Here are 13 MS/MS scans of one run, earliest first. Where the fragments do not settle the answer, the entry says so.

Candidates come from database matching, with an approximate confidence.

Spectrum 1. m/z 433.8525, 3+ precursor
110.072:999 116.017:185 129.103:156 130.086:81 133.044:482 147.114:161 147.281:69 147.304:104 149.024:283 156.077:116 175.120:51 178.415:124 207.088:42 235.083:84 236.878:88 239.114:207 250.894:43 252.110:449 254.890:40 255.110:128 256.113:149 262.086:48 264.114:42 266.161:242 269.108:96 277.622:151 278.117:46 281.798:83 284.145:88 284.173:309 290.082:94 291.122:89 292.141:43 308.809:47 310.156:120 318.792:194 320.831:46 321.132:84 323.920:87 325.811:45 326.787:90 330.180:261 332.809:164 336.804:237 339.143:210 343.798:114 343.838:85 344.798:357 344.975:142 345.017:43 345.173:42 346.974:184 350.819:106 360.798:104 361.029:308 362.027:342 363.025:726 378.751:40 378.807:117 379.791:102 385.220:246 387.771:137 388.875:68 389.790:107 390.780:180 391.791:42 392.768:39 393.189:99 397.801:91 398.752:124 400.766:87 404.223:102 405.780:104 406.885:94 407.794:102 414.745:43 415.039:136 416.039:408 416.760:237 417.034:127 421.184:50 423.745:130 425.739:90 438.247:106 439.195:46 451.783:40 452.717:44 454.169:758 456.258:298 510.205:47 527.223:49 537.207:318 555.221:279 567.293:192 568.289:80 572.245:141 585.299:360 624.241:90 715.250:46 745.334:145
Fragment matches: 110.072 H immonium, 129.103 y1-H2O+, 130.086 y1-NH3+, 133.044 C(cam) immonium, 147.114 y1+, 235.083 b2-NH3+, 252.110 b2+, 266.161 y2-H2O+, 269.108 b5-H2O++, 284.173 y2+, 321.132 b3-H2O+, 339.143 b3+, 385.220 y3+, 438.247 y4-H2O+, 439.195 internal EATH, 454.169 b4+, 456.258 y4+, 527.223 a5+, 537.207 b5-H2O+, 555.221 b5+, 567.293 y5-H2O+, 585.299 y5+, 715.250 b6+, 745.334 y6+
Candidate sequences:
* HNSDTC(cam)EATHK	fair, 75%
Neutral mass: 1298.536 Da

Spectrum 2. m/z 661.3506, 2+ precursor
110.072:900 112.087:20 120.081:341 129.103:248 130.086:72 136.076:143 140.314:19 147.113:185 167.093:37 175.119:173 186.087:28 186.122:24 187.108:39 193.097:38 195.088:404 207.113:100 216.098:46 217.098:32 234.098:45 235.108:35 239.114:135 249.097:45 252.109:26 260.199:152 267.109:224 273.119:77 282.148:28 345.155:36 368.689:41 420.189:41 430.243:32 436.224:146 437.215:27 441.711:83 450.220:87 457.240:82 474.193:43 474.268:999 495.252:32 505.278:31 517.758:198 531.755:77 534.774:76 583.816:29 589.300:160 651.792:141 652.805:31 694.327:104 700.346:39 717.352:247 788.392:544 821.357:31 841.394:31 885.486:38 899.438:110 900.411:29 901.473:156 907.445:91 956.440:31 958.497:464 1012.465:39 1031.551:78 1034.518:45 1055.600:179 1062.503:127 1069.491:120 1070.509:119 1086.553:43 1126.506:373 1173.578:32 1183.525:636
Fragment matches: 110.072 H immonium, 129.103 y1-H2O+, 130.086 y1-NH3+, 136.076 Y immonium, 147.113 y1+, 239.114 a2+, 249.097 b2-H2O+, 260.199 y2+, 267.109 b2+, 368.689 b6++, 437.215 b4+, 441.711 b7-NH3++, 450.220 b7++, 531.755 b8++, 583.816 y9-H2O++, 885.486 y6+, 899.438 b7+, 1055.600 y8+, 1062.503 b8+
Candidate sequences:
* HEGLK(cam)NYYLK	fair, 70%
Neutral mass: 1320.687 Da

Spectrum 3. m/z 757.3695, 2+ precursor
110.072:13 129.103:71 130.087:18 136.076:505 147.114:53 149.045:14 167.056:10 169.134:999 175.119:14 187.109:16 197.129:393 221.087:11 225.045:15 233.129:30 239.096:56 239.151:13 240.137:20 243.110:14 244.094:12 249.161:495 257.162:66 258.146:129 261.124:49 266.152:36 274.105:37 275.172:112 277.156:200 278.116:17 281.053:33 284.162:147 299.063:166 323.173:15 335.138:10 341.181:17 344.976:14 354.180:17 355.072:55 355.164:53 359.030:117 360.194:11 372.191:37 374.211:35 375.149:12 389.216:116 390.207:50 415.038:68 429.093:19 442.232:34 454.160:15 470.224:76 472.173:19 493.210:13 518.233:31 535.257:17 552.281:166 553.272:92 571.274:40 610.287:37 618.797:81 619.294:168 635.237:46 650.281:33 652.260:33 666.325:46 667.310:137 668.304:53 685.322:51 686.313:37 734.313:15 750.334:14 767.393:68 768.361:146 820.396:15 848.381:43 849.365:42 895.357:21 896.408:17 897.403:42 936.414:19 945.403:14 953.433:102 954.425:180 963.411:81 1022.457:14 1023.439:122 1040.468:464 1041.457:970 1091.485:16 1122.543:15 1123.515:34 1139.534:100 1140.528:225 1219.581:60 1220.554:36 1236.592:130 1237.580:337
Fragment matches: 129.103 y1-H2O+, 130.087 y1-NH3+, 136.076 Y immonium, 147.114 y1+, 169.134 internal PV-CO, 187.109 internal VS, 197.129 internal PV, 233.129 internal YP-CO, 243.110 internal NQ, 249.161 a2+, 257.162 y2-H2O+, 258.146 y2-NH3+, 261.124 internal YP, 266.152 internal PVS-H2O, 274.105 internal SGE, 275.172 y2+, 277.156 b2+, 278.116 internal YN, 284.162 internal PVS, 360.194 internal YPV, 372.191 y3-NH3+, 374.211 b3+, 389.216 y3+, 535.257 y4-NH3+, 552.281 y4+, 571.274 internal PVSGET, 610.287 y11-H2O++, 619.294 y11++, 650.281 y5-NH3+, 667.310 y5+, 768.361 y6+, 897.403 y7+, 936.414 y8-H2O+, 954.425 y8+, 1023.439 y9-H2O+, 1041.457 y9+, 1140.528 y10+, 1219.581 y11-H2O+, 1220.554 y11-NH3+, 1237.580 y11+
Candidate sequences:
* IYPVSGETN(deam)YNQK	good, 85%
Molecular formula: C67H100N16O24 | Intensity explained: 70% | Bond coverage: 11 of 12 | Neutral mass: 1512.724 Da | Order taken from the database: I1-Y2

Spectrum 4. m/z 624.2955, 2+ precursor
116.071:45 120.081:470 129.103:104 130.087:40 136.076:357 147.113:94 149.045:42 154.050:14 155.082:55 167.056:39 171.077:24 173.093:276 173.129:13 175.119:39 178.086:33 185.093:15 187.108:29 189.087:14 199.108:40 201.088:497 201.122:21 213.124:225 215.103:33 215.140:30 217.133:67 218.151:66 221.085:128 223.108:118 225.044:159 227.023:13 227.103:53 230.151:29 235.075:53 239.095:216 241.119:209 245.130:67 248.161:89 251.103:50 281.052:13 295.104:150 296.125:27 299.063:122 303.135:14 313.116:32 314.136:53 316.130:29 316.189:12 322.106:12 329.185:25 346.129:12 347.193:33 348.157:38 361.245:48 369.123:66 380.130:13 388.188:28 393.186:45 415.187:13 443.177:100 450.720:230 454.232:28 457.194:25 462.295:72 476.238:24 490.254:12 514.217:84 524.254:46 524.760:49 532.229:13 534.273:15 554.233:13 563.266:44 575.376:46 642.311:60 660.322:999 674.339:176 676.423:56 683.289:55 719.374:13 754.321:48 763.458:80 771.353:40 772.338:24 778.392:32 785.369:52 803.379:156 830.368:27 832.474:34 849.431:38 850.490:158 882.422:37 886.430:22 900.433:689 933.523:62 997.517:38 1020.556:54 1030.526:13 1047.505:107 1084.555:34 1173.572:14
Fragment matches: 120.081 F immonium, 129.103 y1-H2O+, 130.087 y1-NH3+, 147.113 y1+, 173.093 a2+, 185.093 internal PS, 201.088 b2+, 201.122 y2-NH3+, 213.124 internal PE(me)-CO, 217.133 internal FP-CO, 218.151 y2+, 223.108 internal PE(me)-H2O, 241.119 internal PE(me), 245.130 internal FP, 296.125 internal PSE-H2O, 314.136 internal PSE, 329.185 y3-H2O+, 347.193 y3+, 348.157 b3+, 388.188 internal FPE(me), 393.186 y7-H2O++, 443.177 internal PSEE, 450.720 y8++, 457.194 internal E(me)PSE, 476.238 y4+, 514.217 internal PSEEA, 524.254 y9++, 524.760 y9++ M+1, 563.266 y5+, 642.311 y6-H2O+, 660.322 y6+, 683.289 internal PE(me)PSEE, 785.369 y7-H2O+, 803.379 y7+, 882.422 y8-H2O+, 900.433 y8+, 1047.505 y9+
Candidate sequences:
* AEFPE(me)PSEEAK	good, 90%
Molecular formula: C55H82N12O21 | Intensity explained: 62% | Bond coverage: 9 of 10 | Neutral mass: 1246.576 Da | Order taken from the database: A1-E2

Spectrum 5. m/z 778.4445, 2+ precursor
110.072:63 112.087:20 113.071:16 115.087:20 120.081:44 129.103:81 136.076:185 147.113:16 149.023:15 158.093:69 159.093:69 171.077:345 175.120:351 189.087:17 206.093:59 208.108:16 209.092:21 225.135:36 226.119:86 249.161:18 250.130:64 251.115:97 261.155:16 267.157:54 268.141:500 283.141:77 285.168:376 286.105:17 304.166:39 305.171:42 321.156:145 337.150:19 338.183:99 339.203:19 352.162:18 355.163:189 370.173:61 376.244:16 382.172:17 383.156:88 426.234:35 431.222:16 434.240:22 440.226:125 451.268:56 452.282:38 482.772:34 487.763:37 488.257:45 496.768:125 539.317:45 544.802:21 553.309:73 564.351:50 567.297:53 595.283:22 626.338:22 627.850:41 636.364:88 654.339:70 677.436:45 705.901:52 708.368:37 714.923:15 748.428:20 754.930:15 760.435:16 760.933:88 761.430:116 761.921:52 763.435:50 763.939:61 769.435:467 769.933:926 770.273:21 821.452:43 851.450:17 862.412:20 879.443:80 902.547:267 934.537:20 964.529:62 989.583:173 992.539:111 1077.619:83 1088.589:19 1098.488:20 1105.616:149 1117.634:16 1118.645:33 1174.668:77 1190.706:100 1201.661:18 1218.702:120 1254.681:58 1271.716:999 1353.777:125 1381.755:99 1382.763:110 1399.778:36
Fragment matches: 112.087 R-NH3 immonium, 136.076 Y immonium, 158.093 y1-NH3+, 175.120 y1+, 226.119 internal PQ, 267.157 b2-H2O+, 268.141 b2-NH3+, 283.141 internal PGQ, 285.168 b2+, 321.156 y2-NH3+, 338.183 y2+, 339.203 internal PQL, 370.173 internal PGQS, 426.234 internal SPQL, 431.222 b8-H2O++, 434.240 y3-NH3+, 440.226 b8++, 451.268 y3+, 487.763 b9-H2O++, 488.257 b9-NH3++, 496.768 b9++, 544.802 b10-NH3++, 553.309 b10++, 564.351 y4+, 567.297 b5+, 595.283 internal PGQSPQ, 626.338 a6+, 627.850 y11-NH3++, 636.364 y11++, 654.339 b6+, 677.436 y5+, 705.901 y12-NH3++, 769.435 p-H2O++, 769.933 p-NH3++, 851.450 a8+, 862.412 b8-NH3+, 879.443 b8+, 902.547 y7+, 964.529 a9+, 989.583 y8+, 992.539 b9+, 1077.619 a10+, 1088.589 b10-NH3+, 1105.616 b10+, 1117.634 y9+, 1174.668 y10+, 1190.706 a11+, 1201.661 b11-NH3+, 1218.702 b11+, 1254.681 y11-NH3+, 1271.716 y11+, 1381.755 b12+, 1382.763 b12+ M+1
Candidate sequences:
* QRPGQSPQLLIYR	firm, 99%
Molecular formula: C69H114N22O19 | Intensity explained: 75% | Bond coverage: 10 of 12 | Neutral mass: 1554.874 Da | Order taken from the database: Q1-R2, P7-Q8

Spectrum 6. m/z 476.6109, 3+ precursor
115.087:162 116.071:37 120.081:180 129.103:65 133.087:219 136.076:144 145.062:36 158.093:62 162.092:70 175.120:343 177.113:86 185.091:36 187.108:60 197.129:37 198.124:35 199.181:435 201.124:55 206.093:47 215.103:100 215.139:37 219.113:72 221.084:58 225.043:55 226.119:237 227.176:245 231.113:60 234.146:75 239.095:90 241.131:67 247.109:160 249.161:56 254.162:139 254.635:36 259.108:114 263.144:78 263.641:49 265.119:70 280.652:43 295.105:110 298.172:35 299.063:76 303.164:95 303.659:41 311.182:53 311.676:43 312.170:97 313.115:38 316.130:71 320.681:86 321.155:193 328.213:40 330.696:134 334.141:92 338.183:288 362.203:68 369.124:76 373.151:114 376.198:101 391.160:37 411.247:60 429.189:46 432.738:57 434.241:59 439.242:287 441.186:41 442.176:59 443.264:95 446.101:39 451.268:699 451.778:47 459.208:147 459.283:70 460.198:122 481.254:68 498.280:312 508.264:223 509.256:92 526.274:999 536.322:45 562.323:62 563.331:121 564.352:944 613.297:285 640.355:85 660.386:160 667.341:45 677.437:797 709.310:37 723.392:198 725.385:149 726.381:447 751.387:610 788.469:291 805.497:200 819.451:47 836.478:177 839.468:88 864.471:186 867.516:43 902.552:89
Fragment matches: 136.076 Y immonium, 158.093 y1-NH3+, 175.120 y1+, 185.091 internal SP, 198.124 internal PQ-CO, 199.181 internal LL-CO, 226.119 internal PQ, 227.176 internal LL, 254.162 b2+, 254.635 b5-H2O++, 263.641 b5++, 303.164 b6-H2O++, 311.182 b3+, 312.170 b6++, 321.155 y2-NH3+, 338.183 y2+, 376.198 b7++, 411.247 a4+, 432.738 b8++, 434.241 y3-NH3+, 439.242 b4+, 443.264 y7-NH3++, 451.268 y3+, 451.778 y7++, 498.280 a5+, 508.264 b5-H2O+, 526.274 b5+, 564.352 y4+, 677.437 y5+, 723.392 a7+, 751.387 b7+, 788.469 y6-NH3+, 805.497 y6+, 836.478 a8+, 864.471 b8+, 902.552 y7+
Candidate sequences:
* RPGQSPQLLIYR	firm, 99%
Molecular formula: C64H106N20O17 | Intensity explained: 62% | Bond coverage: 10 of 11 | Neutral mass: 1426.811 Da | Order taken from the database: R1-P2

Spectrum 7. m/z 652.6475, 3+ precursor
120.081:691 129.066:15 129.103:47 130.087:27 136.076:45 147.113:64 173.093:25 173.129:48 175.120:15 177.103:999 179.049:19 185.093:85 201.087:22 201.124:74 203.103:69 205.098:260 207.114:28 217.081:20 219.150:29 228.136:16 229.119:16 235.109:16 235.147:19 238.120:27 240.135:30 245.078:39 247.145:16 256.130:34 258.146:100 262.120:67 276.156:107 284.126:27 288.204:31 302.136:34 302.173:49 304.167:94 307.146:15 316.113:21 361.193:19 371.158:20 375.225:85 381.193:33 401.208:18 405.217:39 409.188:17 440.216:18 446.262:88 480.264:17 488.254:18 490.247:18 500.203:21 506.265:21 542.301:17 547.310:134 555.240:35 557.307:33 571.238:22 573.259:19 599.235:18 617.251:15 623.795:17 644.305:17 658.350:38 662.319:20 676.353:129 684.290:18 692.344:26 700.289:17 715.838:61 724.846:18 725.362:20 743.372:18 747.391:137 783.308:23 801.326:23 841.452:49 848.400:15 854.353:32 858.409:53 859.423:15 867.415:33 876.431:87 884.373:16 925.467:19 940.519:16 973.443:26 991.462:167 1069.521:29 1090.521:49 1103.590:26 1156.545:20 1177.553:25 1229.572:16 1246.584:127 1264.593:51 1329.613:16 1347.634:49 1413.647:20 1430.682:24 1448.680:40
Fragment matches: 120.081 F immonium, 129.103 y1-H2O+, 130.087 y1-NH3+, 147.113 y1+, 173.093 internal TA, 173.129 internal VT-CO, 177.103 a2+, 201.087 internal EA, 201.124 internal VT, 205.098 b2+, 217.081 internal DE-CO, 229.119 internal VE, 245.078 internal DE, 258.146 y2-H2O+, 262.120 b3+, 276.156 y2+, 284.126 internal SVD-H2O, 302.136 internal SVD, 304.167 internal FGV, 316.113 internal DEA, 375.225 y3+, 401.208 internal ETAV, 446.262 y4+, 547.310 y5+, 623.795 y12-H2O++, 676.353 y6+, 692.344 b7+, 747.391 y7+, 848.400 b9-H2O+, 867.415 y17-H2O++, 876.431 y8+, 973.443 y9-H2O+, 991.462 y9+, 1090.521 y10+, 1177.553 y11+, 1246.584 y12-H2O+, 1264.593 y12+
Candidate sequences:
* GFGVVTMSSVDEAETAVEK	fair, 75%
Neutral mass: 1954.921 Da

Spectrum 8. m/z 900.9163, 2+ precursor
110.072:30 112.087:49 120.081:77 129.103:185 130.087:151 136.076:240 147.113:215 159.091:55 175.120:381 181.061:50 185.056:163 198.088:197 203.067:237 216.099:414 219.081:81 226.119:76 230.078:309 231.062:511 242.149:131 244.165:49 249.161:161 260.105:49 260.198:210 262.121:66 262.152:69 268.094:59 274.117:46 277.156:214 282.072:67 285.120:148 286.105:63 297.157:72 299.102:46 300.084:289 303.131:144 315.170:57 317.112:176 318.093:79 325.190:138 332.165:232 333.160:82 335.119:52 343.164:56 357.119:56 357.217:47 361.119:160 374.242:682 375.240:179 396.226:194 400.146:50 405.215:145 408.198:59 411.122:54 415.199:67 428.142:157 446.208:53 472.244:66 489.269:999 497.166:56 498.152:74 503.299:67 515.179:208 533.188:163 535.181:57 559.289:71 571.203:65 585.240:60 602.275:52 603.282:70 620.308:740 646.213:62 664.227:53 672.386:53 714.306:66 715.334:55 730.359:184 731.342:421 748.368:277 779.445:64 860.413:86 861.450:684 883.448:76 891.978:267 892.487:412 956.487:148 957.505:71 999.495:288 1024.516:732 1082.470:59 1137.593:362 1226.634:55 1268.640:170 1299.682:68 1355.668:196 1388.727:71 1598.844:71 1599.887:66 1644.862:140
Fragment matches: 129.103 y1-H2O+, 130.087 y1-NH3+, 136.076 Y immonium, 147.113 y1+, 198.088 internal SQ-H2O, 203.067 a2+, 216.099 internal SQ, 219.081 internal SM, 230.078 internal N(deam)N, 231.062 b2+, 242.149 internal LQ, 249.161 internal LY-CO, 260.105 internal QM, 260.198 y2+, 277.156 internal LY, 285.120 internal SQS-H2O, 300.084 b3-H2O+, 303.131 internal SQS, 318.093 b3+, 332.165 internal SML, 343.164 internal N(deam)NL, 357.217 y3-NH3+, 361.119 internal MN(deam)N, 374.242 y3+, 405.215 internal YLQ, 408.198 internal MLY, 428.142 b4-H2O+, 472.244 y4-NH3+, 489.269 y4+, 515.179 b5-H2O+, 533.188 b5+, 603.282 y5-NH3+, 620.308 y5+, 646.213 b6-H2O+, 664.227 b6+, 731.342 y6-NH3+, 748.368 y6+, 861.450 y7+, 1024.516 y8+, 1137.593 y9+, 1268.640 y10+, 1355.668 y11+
Candidate sequences:
* DDSQSMLYLQMN(deam)NLK	good, 90%
* DDSQSMLYLQMNN(deam)LK	speculative, 5%
Molecular formula: C75H121N19O28S2 | Intensity explained: 67% | Bond coverage: 13 of 14 | Neutral mass: 1799.818 Da | Order taken from the database: none

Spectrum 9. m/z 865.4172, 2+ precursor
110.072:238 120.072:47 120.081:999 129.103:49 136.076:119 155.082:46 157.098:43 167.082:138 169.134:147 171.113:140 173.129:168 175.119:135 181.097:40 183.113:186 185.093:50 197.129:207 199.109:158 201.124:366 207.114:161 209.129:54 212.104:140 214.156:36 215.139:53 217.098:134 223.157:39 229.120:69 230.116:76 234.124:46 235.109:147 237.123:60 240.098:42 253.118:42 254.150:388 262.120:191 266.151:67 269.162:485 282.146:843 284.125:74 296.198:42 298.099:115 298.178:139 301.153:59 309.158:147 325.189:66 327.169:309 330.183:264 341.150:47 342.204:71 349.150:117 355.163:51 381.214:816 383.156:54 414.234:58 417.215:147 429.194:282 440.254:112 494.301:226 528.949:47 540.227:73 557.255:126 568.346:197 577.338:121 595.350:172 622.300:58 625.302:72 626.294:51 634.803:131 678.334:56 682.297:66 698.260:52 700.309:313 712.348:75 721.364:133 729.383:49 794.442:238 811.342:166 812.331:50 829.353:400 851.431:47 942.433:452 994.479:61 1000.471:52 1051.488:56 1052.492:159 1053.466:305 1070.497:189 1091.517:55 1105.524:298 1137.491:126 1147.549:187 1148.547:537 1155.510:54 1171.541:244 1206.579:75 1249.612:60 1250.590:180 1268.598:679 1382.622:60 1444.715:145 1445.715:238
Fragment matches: 110.072 H immonium, 120.081 F immonium, 171.113 internal PT-CO, 173.129 a2+, 181.097 internal PT-H2O, 183.113 b2-H2O+, 199.109 internal PT, 201.124 b2+, 207.114 internal SF-CO, 212.104 internal NP, 217.098 internal SF-H2O, 230.116 internal TQ, 234.124 internal FN-CO, 235.109 internal SF, 262.120 internal FN, 269.162 y2+, 298.099 internal C(cam)H, 309.158 internal PTQ-H2O, 327.169 internal PTQ, 330.183 b3-H2O+, 349.150 internal SFN, 429.194 y3+, 440.254 internal PTQL, 540.227 y4-NH3+, 557.255 y4+, 626.294 y10-NH3++, 634.803 y10++, 682.297 y5-H2O+, 700.309 y5+, 811.342 y6-H2O+, 812.331 y6-NH3+, 829.353 y6+, 942.433 y7+, 1052.492 y8-H2O+, 1053.466 y8-NH3+, 1070.497 y8+, 1171.541 y9+, 1250.590 y10-H2O+, 1268.598 y10+
Candidate sequences:
* LSFNPTQLEE(me)QC(cam)HI	good, 90%
Molecular formula: C75H116N20O25S | Intensity explained: 52% | Bond coverage: 10 of 13 | Neutral mass: 1728.820 Da | Order taken from the database: L1-S2, F3-N4, H13-I14

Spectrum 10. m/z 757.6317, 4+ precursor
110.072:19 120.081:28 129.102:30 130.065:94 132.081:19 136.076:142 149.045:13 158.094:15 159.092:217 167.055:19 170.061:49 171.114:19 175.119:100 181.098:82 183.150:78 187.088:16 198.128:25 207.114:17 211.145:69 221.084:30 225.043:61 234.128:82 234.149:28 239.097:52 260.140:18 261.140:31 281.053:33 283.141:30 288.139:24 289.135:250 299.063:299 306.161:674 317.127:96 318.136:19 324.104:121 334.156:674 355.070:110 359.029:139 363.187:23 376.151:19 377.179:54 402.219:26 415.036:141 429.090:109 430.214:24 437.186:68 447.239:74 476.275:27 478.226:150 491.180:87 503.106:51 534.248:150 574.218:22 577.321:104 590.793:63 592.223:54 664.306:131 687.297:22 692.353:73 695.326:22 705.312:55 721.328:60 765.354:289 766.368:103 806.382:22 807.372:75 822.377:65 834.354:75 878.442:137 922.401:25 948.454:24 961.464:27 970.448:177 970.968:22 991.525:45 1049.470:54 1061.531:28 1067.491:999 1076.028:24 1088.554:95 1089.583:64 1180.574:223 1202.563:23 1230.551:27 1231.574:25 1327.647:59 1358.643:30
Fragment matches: 110.072 H immonium, 136.076 Y immonium, 158.094 y1-NH3+, 159.092 W immonium, 175.119 y1+, 283.141 internal PGQ, 324.104 b2+, 377.179 y3+, 437.186 b3+, 478.226 y4+, 664.306 y5+, 765.354 y6+, 878.442 y7+, 961.464 b15-H2O++, 991.525 y8+, 1202.563 a8+, 1230.551 b8+, 1358.643 b9+
Candidate sequences:
* YC(cam)LVWH(cam)QWKPGQTPTPLITWTSDR	fair, 65%
Neutral mass: 3026.498 Da

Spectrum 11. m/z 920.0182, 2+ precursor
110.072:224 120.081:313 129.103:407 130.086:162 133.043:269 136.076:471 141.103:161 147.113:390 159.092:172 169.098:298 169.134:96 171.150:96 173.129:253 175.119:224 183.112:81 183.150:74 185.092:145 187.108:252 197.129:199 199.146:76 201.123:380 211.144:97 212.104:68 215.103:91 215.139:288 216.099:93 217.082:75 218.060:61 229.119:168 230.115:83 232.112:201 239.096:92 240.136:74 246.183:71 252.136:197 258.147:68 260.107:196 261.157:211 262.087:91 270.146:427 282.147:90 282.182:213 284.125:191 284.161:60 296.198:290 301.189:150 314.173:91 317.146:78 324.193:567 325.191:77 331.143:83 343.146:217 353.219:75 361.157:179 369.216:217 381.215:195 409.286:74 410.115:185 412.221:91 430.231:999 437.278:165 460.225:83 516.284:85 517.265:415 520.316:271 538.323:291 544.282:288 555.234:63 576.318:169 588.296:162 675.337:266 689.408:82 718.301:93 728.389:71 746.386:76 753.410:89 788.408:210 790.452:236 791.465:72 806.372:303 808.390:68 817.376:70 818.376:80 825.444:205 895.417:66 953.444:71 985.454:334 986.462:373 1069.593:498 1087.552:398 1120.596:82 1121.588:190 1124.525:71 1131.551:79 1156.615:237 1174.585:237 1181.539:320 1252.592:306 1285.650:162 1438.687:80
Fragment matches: 129.103 y1-H2O+, 130.086 y1-NH3+, 147.113 y1+, 258.147 y2-H2O+, 282.182 internal PAI, 284.125 internal PGE, 317.146 internal TQS, 324.193 b3-NH3+, 369.216 internal SPAI, 412.221 y4-H2O+, 430.231 y4+, 437.278 b4-NH3+, 517.265 y5+, 538.323 b5-NH3+, 588.296 y6+, 675.337 y7+, 753.410 b7-NH3+, 788.408 y8+, 790.452 y16-H2O++, 1069.593 y11+, 1156.615 y12+
Candidate sequences:
* QIVLTQSPAILSASPGEK	tentative, 40%
Neutral mass: 1838.022 Da

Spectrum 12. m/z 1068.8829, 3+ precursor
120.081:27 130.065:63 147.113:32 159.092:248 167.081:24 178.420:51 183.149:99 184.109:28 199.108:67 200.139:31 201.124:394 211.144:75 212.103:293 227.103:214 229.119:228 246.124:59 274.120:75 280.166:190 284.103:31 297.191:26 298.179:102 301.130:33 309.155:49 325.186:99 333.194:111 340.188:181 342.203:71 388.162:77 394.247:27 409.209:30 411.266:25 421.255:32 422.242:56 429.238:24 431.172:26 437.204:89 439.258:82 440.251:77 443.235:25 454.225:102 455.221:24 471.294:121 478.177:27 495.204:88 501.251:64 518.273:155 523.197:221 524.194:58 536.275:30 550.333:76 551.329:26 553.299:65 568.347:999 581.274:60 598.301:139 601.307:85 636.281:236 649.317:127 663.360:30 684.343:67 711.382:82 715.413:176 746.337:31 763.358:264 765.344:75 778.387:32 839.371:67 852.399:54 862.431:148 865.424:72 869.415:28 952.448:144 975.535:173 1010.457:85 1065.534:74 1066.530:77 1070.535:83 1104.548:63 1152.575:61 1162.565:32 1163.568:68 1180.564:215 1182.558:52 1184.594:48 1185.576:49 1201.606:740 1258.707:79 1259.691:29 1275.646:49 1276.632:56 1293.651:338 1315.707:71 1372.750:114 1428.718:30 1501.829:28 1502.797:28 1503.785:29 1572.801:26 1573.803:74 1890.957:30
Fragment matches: 147.113 y1+, 159.092 W immonium, 201.124 a2+, 229.119 b2+, 280.166 internal PLS-H2O, 298.179 internal PLS, 325.186 internal NIP, 333.194 y2+, 340.188 internal IPE, 342.203 b3+, 388.162 internal SWN, 421.255 internal HGIL, 429.238 b4+, 431.172 internal NMGQ, 439.258 internal PELV, 501.251 y4-NH3+, 518.273 y4+, 553.299 internal PELVN, 598.301 internal PLSWN, 601.307 y10++, 649.317 y5+, 684.343 internal PELVNM, 711.382 internal PLSWNI, 746.337 y6-NH3+, 763.358 y6+, 862.431 y7+, 1010.457 b9+, 1104.548 y9+, 1152.575 a11+, 1162.565 b11-H2O+, 1180.564 b11+, 1184.594 y10-NH3+, 1201.606 y10+, 1275.646 b12-H2O+, 1276.632 b12-NH3+, 1293.651 b12+, 1428.718 y12+, 1503.785 b14+, 1572.801 b15-H2O+, 1573.803 b15-NH3+, 1890.957 b17+
Candidate sequences:
* DILSSNN(deam)QHGILPLSWNIPELVNMGQWK	tentative, 45%
* DILSSN(deam)NQHGILPLSWNIPELVNMGQWK	tentative, 40%
* DILSSNNQ(deam)HGILPLSWNIPELVNMGQWK	speculative, 10%
Neutral mass: 3203.627 Da

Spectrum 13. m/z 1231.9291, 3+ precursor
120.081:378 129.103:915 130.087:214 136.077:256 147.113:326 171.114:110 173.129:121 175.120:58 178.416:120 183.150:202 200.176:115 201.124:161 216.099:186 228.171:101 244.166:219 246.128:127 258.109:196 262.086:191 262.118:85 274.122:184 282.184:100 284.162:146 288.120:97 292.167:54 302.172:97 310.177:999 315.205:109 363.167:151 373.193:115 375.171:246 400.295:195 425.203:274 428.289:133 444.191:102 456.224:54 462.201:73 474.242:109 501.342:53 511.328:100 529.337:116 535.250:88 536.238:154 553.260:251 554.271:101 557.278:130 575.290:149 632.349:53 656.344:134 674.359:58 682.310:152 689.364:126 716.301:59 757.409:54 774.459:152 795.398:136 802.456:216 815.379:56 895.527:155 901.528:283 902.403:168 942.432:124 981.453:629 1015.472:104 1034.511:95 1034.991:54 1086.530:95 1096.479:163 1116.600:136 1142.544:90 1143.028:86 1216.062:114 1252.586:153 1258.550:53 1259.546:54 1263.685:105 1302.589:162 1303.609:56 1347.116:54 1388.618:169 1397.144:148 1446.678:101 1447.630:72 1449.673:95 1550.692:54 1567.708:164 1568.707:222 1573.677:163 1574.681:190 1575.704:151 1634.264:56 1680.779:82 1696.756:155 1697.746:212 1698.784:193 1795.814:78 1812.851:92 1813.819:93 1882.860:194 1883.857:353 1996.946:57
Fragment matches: 120.081 F immonium, 129.103 y1-H2O+, 130.087 y1-NH3+, 136.077 Y immonium, 147.113 y1+, 173.129 internal SL-CO, 200.176 a2+, 201.124 internal SL, 216.099 internal TN, 228.171 b2+, 246.128 internal C(cam)L-CO, 258.109 internal EQ, 262.086 internal TC(cam), 262.118 internal NF, 274.122 internal C(cam)L, 284.162 internal SLT-H2O, 288.120 internal SEA, 292.167 y2-H2O+, 302.172 internal SLT, 310.177 y2+, 315.205 b3+, 363.167 internal TNF, 373.193 internal C(cam)LV, 375.171 internal LTC(cam), 400.295 a4+, 425.203 y3+, 428.289 b4+, 462.201 internal SLTC(cam), 474.242 internal TC(cam)LV, 501.342 a5+, 511.328 b5-H2O+, 529.337 b5+, 535.250 y4-H2O+, 536.238 y4-NH3+, 553.260 y4+, 632.349 b11++, 682.310 y5+, 689.364 b6+, 774.459 a7+, 795.398 y6+, 802.456 b7+, 901.528 b8+, 981.453 y8+, 1096.479 y9+, 1116.600 b10+, 1252.586 y10+, 1263.685 b11+, 1550.692 y12-NH3+, 1567.708 y12+, 1568.707 y12+ M+1, 1680.779 y28-H2O++, 1696.756 y13+, 1697.746 y13+ M+1, 1795.814 y14+, 1882.860 y15+, 1883.857 y15+ M+1
Candidate sequences:
* KVSLTC(cam)LVTNFFSEAISVEWERN(deam)GELEQDYK via the M+1 peak	good, 90%
Molecular formula: C164H250N40O55S | Intensity explained: 70% | Bond coverage: 22 of 30 | Neutral mass: 3692.765 Da (M+1 peak) | Order taken from the database: K1-V2, T9-N10, F12-I16, W20-E21, G24-E25

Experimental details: Digestion of the proteins employed trypsin. How were the spectra acquired? On Orbitrap Fusion Lumos, using HCD.